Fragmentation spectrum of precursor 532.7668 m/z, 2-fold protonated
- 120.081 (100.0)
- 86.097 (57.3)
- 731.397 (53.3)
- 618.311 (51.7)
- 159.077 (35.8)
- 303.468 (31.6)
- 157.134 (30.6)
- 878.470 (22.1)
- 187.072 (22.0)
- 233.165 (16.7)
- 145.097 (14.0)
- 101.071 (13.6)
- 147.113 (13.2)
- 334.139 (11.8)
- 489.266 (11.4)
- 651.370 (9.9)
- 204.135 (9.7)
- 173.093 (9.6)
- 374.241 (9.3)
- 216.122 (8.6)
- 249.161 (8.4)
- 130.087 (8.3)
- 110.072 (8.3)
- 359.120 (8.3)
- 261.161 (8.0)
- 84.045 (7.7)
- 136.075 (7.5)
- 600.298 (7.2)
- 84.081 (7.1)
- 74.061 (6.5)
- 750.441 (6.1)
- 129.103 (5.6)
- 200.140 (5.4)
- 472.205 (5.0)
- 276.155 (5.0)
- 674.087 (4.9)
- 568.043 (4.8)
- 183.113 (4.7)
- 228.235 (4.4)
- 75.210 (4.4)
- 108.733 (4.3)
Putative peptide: DAFLEDNIK
P(correct): 0.99
PTMs: none; Chemical formula: C47H73N11O17; Precursor mass error: +0.4 ppm; Matched intensity: 70%; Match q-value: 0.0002; Protein match: pyridoxal 5'-phosphate synthase (sgll, Q9VHZ5); Protein positions: 31-39; Taxon: Drosophila melanogaster; Order taken from the database: D1-A2, N7-I8
Ion assignments: F immonium = 120.081 | L/I immonium = 86.097 | y6 = 731.397 | y5 = 618.311 | a2 = 159.077 | y7 = 878.470 | b2 = 187.072 | int(FL-28) = 233.165 | y1 = 147.113 | b3 = 334.139 | y4 = 489.266 | y3 = 374.241 | y1-17 = 130.087 | int(EDN) = 359.120 | int(FL) = 261.161 | E-18 immonium = 84.045 | y5-18 = 600.298 | K-17 immonium = 84.081 | y1-18 = 129.103 | int(LEDN) = 472.205

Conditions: Organism: Drosophila melanogaster. Recorded for this sample: material: cultured cells; medium: Schneider's Drosophila medium; time: 48 h. Cleaved with trypsin. The mass spectrometer used was Q Exactive HF, with HCD as the fragmentation method.